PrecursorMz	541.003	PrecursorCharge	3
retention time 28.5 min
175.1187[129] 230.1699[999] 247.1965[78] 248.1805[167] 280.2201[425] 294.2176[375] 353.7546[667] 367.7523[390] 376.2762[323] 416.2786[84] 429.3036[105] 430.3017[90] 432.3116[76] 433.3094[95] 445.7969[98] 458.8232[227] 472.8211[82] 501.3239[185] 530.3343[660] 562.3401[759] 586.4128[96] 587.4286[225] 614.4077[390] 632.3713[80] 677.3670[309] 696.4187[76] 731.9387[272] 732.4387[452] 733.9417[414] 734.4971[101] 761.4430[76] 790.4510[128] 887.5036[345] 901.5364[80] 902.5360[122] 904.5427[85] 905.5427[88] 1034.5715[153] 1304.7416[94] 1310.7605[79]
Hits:
* (+229.16)-K(+229.16)FPLDGEK(+229.16) (confidence 99%)
Modified residues: a TMT 6/10/11-plex tag on the N-terminus, a TMT 6/10/11-plex tag on K1 and a TMT 6/10/11-plex tag on K8
Formula: C67[13C]12H128N13[15N]3O19
Bond coverage: 6 of 7
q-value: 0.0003
Source protein: Krev interaction trapped protein 1 (Krit1, A6K277)
Protein's organism: Rattus norvegicus
Interpreted peaks: [(230.1699, "whole tag"), (562.3401, "y3"), (530.3343, "b5++"), (367.7523, "b2++"), (294.2176, "b1++"), (887.5036, "y6"), (376.2762, "y1"), (677.3670, "y4"), (587.4286, "b1"), (1034.5715, "y7"), (790.4510, "y5"), (734.4971, "b2"), (416.2786, "b3++"), (472.8211, "b4++")]

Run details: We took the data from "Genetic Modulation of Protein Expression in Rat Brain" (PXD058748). The sample derives from Rattus norvegicus. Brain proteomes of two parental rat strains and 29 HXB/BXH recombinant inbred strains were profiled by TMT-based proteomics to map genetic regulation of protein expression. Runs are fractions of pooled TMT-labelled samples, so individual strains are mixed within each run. The protease here was trypsin. The mass spectrometer used was Orbitrap Fusion, with HCD as the fragmentation method.